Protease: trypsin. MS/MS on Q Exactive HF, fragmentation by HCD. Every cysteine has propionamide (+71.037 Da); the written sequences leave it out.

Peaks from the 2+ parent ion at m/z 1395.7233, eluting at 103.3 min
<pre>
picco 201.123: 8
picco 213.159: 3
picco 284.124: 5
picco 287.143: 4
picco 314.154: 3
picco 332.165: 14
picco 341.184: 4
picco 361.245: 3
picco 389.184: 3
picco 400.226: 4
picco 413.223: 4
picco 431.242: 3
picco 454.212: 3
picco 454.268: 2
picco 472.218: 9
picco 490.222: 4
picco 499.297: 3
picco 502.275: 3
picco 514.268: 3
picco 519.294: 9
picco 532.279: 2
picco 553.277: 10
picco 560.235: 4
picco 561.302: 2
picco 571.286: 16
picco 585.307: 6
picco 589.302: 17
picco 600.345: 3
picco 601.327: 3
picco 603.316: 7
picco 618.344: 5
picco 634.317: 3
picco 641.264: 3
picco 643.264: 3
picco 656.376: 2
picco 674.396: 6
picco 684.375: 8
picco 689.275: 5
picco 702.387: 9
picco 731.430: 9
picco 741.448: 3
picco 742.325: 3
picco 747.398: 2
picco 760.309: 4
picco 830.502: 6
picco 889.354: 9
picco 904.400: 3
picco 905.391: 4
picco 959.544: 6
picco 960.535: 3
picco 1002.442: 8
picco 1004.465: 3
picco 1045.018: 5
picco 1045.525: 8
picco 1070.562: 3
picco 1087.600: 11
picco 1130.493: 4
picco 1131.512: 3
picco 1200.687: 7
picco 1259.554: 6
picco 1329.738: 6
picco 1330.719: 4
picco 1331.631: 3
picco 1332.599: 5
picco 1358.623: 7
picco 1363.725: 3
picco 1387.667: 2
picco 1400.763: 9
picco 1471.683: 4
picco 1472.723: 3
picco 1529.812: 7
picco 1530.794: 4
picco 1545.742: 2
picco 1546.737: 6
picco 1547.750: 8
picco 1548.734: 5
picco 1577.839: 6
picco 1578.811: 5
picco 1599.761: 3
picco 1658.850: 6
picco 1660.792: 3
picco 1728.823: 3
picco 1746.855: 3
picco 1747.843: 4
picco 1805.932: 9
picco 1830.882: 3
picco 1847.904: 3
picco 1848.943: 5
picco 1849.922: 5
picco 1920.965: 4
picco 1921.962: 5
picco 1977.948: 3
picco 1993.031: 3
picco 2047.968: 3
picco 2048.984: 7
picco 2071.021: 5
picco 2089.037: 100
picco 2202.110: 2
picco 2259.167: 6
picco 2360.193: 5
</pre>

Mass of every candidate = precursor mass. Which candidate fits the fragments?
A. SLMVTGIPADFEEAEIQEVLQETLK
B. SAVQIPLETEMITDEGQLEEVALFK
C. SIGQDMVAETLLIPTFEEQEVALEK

The answer is A. b and y ion matches: 23 for A, 1 for B and 1 for C.

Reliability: fairly high, 90%
Peaks accounted for:
y3 361.245
y5 618.344
y6 731.430
y7 830.502
y8 959.544
y9 1087.600
y10 1200.687
y11 1329.738
y12 1400.763
y13 1529.812
y14 1658.850
y15 1805.932
y16 1920.965
y18 2089.037
y18++ 1045.018
y19 2202.110
y20 2259.167
y21 2360.193
b2 201.123
b3 332.165
b5 532.279
b6 589.302
b7 702.387
y5-NH3 601.327
y18-H2O 2071.021
b3-H2O 314.154
b4-H2O 413.223
b5-H2O 514.268
b6-H2O 571.286
b7-H2O 684.375
a7 674.396
int(VL) 213.159
int(PAD) 284.124
int(MVTG) 389.184
int(PADFE) 560.235
int(PADFEE) 689.275
y18++ M+1 1045.525
y16 M+1 1921.962